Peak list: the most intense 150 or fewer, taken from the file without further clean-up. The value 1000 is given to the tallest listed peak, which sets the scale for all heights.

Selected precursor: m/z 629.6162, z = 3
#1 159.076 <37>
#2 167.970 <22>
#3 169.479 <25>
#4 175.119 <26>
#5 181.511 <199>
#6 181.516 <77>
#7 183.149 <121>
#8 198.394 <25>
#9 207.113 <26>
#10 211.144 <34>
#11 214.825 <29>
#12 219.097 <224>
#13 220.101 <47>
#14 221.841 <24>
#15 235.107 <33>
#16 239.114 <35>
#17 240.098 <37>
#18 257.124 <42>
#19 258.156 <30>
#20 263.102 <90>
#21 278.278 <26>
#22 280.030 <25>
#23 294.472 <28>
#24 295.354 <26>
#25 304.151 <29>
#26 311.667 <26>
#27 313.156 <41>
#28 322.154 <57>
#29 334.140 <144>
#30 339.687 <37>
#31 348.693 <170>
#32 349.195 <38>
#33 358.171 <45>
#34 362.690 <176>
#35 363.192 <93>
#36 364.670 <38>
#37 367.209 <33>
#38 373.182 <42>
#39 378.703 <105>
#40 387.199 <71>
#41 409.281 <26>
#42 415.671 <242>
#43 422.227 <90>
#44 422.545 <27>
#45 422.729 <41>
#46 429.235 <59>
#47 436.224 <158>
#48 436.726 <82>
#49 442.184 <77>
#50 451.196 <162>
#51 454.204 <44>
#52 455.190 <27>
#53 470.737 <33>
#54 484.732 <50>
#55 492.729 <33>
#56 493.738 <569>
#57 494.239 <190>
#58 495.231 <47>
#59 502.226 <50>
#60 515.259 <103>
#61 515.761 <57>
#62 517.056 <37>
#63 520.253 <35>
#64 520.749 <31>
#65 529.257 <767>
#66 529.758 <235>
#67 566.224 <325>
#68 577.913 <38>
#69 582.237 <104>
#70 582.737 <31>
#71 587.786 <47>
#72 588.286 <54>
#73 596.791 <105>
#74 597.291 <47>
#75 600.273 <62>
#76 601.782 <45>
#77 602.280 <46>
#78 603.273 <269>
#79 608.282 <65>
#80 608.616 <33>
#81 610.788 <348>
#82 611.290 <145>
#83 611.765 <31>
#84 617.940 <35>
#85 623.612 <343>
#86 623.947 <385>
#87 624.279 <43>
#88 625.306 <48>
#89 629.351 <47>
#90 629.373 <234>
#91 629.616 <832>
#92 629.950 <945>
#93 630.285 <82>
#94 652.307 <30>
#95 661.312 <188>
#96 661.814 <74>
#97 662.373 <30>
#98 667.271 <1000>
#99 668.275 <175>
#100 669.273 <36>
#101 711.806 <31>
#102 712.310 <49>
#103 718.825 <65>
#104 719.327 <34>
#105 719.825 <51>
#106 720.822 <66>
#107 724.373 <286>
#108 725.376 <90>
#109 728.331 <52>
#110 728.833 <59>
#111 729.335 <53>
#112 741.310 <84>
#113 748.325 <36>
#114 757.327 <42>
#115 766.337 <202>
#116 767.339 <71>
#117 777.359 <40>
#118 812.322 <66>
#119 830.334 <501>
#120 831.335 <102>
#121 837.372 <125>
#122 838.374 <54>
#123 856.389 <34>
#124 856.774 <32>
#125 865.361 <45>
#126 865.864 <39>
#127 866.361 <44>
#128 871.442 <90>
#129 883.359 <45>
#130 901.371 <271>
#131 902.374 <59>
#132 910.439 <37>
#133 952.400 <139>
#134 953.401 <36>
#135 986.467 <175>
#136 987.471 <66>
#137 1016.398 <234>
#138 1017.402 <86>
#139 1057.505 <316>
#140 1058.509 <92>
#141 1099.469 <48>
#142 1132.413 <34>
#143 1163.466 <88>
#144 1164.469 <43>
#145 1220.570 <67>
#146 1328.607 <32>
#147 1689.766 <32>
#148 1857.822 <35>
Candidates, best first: {"KTHNSGVFDAYTDEM(+15.99)R": "very strong"}
Modified residues: oxidation on M15
Molecular formula: C79H119N23O29S
Intensity explained: 77%
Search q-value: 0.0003
Precursor neutral mass: 1885.827 Da
Order taken from the database: K1-H3, N4-G6
Peak identities: 175.119 (y1), 322.154 (y2), 451.196 (y3), 566.224 (y4), 667.271 (y5), 334.140 (y5++), 830.334 (y6), 415.671 (y6++), 901.371 (y7), 1016.398 (y8), 1163.466 (y9), 582.237 (y9++), 367.209 (b3), 625.306 (b6), 313.156 (b6++), 724.373 (b7), 362.690 (b7++), 871.442 (b8), 436.224 (b8++), 986.467 (b9), 493.738 (b9++), 1057.505 (b10), 529.257 (b10++), 1220.570 (b11), 610.788 (b11++), 661.312 (b12++), 718.825 (b13++), 258.156 (y2-CH4SO), 387.199 (y3-CH4SO), 502.226 (y4-CH4SO), 603.273 (y5-CH4SO), 766.337 (y6-CH4SO), 812.322 (y6-H2O), 837.372 (y7-CH4SO), 883.359 (y7-H2O), 442.184 (y7-H2O++), 952.400 (y8-CH4SO), 1099.469 (y9-CH4SO), 608.282 (b6-NH3), 304.151 (b6-H2O++), 484.732 (b9-H2O++), 520.253 (b10-H2O++), 601.782 (b11-H2O++), 602.280 (b11-NH3++), 652.307 (b12-H2O++), 623.612 (p-H2O+++), 629.616 (p+++), 207.113 (internal AY-CO), 235.107 (internal AY), 239.114 (internal TH), 263.102 (internal FD), 358.171 (internal NSGV), 363.192 (b7++ isotope), 436.726 (b8++ isotope), 494.239 (b9++ isotope), 529.758 (b10++ isotope), 582.737 (y9++ isotope), 611.290 (b11++ isotope), 623.947 (p-H2O+++ isotope), 624.279 (p-H2O+++ 2nd isotope), 629.950 (p+++ isotope), 630.285 (p+++ 2nd isotope), 661.814 (b12++ isotope), 668.275 (y5 isotope), 669.273 (y5 2nd isotope), 719.327 (b13++ isotope), 719.825 (b13++ 2nd isotope), 725.376 (b7 isotope), 767.339 (y6-CH4SO isotope), 831.335 (y6 isotope), 838.374 (y7-CH4SO isotope), 902.374 (y7 isotope), 953.401 (y8-CH4SO isotope), 987.471 (b9 isotope), 1017.402 (y8 isotope), 1058.509 (b10 isotope), 1164.469 (y9 isotope)

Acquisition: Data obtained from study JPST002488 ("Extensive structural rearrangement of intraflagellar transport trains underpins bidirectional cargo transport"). Source species: Chlamydomonas reinhardtii. Sample details: strain: CC-4422 (dhc1b-3, mt+); genotype: dhc1b-3 temperature-sensitive dynein-2 heavy chain mutant; material: cilia; treatment: 34 °C for 10 hours, in situ DSSO cross-linking; medium: Tris-acetate-phosphate (TAP); extract: DSSO cross-linked peptides, size exclusion chromatography fraction; fraction: SEC B12. Proteins were proteolysed with trypsin. For these measurements the instrument was Orbitrap Eclipse.